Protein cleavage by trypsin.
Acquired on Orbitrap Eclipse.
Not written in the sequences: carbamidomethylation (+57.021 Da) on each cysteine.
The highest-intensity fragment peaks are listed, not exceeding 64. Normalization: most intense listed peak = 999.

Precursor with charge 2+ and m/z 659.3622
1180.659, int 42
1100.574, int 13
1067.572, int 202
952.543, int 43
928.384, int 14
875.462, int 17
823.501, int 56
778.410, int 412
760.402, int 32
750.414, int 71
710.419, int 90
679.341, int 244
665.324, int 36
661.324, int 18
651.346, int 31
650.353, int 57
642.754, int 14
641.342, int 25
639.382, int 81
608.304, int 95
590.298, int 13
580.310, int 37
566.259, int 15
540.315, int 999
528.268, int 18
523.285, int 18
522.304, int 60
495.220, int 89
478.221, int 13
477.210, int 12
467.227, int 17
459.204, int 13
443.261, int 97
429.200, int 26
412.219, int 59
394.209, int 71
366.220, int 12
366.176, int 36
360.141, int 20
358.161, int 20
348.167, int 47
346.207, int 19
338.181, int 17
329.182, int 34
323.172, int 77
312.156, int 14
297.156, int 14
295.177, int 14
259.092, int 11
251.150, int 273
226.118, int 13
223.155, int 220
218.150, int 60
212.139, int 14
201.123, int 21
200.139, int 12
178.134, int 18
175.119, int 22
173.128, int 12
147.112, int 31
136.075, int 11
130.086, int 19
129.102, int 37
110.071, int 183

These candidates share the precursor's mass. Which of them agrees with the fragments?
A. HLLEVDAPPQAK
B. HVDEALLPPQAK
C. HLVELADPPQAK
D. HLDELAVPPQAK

Option D. How many b and y ions does each candidate match? 11 for A, 10 for B, 11 for C and 19 for D.

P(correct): 0.99
Matched peaks: 147.112 = y(1) +K; 218.150 = y(2) +A; 346.207 = y(3) +Q; 443.261 = y(4) +P; 540.315 = y(5) +P; 639.382 = y(6) +V; 710.419 = y(7) +A; 823.501 = y(8) +L; 952.543 = y(9) +E; 1067.572 = y(10) +D; 1180.659 = y(11) +L; 251.150 = b(2) +HL; 366.176 = b(3) +D; 495.220 = b(4) +E; 608.304 = b(5) +L; 679.341 = b(6) +A; 778.410 = b(7) +V; 875.462 = b(8) +P; 1100.574 = b(10) +PQ; 129.102 = y(1)-H2O; 130.086 = y(1)-NH3; 200.139 = y(2)-H2O; 201.123 = y(2)-NH3; 329.182 = y(3)-NH3; 523.285 = y(5)-NH3; 348.167 = b(3)-H2O; 477.210 = b(4)-H2O; 590.298 = b(5)-H2O; 661.324 = b(6)-H2O; 760.402 = b(7)-H2O; 223.155 = a(2); 338.181 = a(3); 467.227 = a(4); 580.310 = a(5); 651.346 = a(6); 750.414 = a(7); 650.353 = precursor-H2O++; 226.118 = internal PQ; 297.156 = internal PQA; 323.172 = internal PPQ; 358.161 = internal LDE; 394.209 = internal PPQA; 429.200 = internal DELA; 110.071 = imm(H)